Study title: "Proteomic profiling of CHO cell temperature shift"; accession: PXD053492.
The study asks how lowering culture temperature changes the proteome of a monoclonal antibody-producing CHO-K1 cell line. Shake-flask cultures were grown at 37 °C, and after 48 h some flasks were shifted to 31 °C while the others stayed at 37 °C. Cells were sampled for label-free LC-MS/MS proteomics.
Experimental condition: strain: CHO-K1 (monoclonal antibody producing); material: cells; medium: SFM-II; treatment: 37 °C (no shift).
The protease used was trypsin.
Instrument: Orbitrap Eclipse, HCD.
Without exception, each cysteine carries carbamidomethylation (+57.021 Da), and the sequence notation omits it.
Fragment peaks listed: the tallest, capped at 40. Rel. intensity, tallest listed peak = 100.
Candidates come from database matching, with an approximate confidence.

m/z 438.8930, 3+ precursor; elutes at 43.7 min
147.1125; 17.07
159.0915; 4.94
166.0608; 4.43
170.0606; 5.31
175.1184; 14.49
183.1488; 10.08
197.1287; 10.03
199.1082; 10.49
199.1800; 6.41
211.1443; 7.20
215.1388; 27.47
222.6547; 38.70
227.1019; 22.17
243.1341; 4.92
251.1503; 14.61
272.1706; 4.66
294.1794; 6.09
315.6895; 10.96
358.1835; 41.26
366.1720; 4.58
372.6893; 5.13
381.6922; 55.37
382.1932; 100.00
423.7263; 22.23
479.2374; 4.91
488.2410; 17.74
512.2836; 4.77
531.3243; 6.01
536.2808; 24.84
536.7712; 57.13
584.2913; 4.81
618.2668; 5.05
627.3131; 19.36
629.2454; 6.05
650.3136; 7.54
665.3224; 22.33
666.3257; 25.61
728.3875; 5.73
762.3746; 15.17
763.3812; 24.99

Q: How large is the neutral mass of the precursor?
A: It is 1313.657 Da, since (m/z − 1.00728) × 3 gives that value.

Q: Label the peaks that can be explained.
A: 175.1184 -> y_1, 215.1388 -> a_2, 222.6547 -> y_3++, 243.1341 -> b_2, 315.6895 -> y_5++, 358.1835 -> y_9+++, 423.7263 -> y_7++, 479.2374 -> y_8-H2O++, 488.2410 -> y_8++, 536.7712 -> y_9++

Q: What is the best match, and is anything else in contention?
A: ELPETDADLRR
Confidence: secure
Other possibilities: none found